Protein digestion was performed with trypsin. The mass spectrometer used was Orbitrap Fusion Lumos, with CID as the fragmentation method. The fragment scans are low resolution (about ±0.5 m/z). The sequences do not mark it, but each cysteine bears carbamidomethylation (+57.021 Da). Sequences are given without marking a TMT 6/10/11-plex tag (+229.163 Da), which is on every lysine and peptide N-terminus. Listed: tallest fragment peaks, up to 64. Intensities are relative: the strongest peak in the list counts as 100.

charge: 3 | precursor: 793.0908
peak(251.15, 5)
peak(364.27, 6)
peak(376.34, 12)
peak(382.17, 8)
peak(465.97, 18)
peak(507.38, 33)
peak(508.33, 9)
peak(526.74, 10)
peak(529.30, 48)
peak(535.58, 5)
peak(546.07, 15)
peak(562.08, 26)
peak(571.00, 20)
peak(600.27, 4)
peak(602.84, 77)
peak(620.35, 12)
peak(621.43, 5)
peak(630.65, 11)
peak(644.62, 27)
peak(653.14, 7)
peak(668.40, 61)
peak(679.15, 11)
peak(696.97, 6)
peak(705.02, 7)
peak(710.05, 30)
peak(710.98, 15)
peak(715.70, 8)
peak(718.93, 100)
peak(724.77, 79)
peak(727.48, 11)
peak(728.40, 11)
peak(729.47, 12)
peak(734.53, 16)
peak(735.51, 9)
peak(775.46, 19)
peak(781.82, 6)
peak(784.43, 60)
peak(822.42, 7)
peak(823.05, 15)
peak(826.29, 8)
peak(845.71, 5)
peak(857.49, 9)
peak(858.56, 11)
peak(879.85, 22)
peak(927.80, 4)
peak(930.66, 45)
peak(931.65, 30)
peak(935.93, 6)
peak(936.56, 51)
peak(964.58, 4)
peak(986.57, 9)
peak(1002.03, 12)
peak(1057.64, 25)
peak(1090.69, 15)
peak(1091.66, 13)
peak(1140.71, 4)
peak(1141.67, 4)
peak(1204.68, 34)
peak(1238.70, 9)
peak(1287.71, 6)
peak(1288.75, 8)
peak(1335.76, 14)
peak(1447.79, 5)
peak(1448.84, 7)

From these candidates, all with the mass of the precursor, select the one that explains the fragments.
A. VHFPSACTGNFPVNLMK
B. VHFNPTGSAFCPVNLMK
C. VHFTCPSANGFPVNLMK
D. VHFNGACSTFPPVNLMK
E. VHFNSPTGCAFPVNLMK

B - VHFNPTGSAFCPVNLMK.

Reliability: high, 99%
Ion assignments:
724.77 b11++
930.66 y6
507.38 y2
931.65 y6 13C
644.62 b10++
562.08 b9-H2O++
879.85 b14++
571.00 b9++
465.97 y6++
734.53 y4
1090.69 y7
546.07 y7++
1091.66 y7 13C
620.35 y3
376.34 y1
727.48 b4
735.51 y4 13C
508.33 y2 13C
826.29 y13++
822.42 b13++
1287.71 b10
364.27 b4++
935.93 b15++
1447.79 b11
535.58 b8++
621.43 y3 13C
964.58 b7-H2O
1140.71 b9